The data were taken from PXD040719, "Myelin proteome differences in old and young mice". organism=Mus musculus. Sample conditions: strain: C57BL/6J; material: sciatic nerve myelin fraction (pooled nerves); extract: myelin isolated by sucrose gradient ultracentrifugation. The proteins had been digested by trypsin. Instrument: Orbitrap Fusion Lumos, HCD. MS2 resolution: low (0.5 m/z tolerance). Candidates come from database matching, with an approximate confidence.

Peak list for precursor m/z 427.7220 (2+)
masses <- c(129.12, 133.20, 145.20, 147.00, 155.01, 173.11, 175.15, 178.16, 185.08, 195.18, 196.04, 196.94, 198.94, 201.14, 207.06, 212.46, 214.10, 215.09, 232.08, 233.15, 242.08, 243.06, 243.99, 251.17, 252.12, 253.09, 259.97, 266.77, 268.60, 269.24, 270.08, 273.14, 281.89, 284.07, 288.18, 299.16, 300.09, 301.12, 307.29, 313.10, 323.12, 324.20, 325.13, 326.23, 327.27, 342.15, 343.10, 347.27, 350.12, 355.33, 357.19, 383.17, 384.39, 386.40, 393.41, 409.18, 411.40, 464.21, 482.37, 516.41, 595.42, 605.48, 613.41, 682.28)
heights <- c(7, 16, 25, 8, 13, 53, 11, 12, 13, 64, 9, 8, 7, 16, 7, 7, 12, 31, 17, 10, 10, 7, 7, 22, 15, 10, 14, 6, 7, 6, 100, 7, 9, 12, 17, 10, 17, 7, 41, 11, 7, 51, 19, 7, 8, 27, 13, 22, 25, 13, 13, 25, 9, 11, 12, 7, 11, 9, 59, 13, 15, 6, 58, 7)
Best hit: DGSIVIHN
How sure: very high
PTMs: none
Chemical formula: C36H59N11O13
Matched intensity: 31%
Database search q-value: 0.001
Taxon: Mus musculus
Neutral mass: 853.429 Da
Peptide ends: one end was not made by the enzyme
Residues whose order the peaks leave open: D1-G2
What each peak is: {"270.08": "y2", "482.37": "y4", "173.11": "b2", "145.20": "a2", "383.17": "y3", "232.08": "a3", "133.20": "y1", "595.42": "y5", "259.97": "b3", "155.01": "b2-H2O", "242.08": "b3-H2O"}